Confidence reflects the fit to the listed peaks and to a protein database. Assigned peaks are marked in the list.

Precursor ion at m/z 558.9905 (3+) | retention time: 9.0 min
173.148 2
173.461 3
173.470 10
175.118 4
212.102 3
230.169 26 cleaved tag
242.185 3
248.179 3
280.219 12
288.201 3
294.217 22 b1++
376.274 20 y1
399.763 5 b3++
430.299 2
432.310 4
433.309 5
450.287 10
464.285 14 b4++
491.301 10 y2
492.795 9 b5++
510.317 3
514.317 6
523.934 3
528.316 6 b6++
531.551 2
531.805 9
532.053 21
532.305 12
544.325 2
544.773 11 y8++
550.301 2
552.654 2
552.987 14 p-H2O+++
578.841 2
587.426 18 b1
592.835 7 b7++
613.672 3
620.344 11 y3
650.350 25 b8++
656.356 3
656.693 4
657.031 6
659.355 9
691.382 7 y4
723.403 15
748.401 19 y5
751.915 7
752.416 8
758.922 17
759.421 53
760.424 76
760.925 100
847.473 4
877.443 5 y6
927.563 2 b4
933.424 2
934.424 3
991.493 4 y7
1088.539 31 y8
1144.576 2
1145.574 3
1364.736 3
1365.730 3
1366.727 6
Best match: [+229.1629]-K[+229.1629]PNEGAEDK[+229.1629]
Confidence: 99%
Chemical formula: C64[13C]12H126N15[15N]3O23; Monoisotopic mass: 1673.9557 Da; Precursor mass error: -3.6 ppm; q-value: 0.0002; Taxon: Chaetomium thermophilum; Neutral mass: 1673.950 Da; Residues the ladder does not order: none

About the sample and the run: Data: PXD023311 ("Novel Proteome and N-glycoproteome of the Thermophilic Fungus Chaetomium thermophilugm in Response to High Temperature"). The sample comes from Thermochaetoides thermophila. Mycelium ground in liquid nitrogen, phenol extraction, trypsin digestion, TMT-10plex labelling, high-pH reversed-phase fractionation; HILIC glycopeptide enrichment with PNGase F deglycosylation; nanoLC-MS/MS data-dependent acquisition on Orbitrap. Sample details: strain: CGMCC 3.17990; material: mycelium; medium: CCM medium; time: 3 days growth; temperature: 30, 50 and 55 °C mixed in one TMT set; fraction: 10. Protease for the digest: trypsin. Mass spectrometer Q Exactive Plus, fragmentation HCD.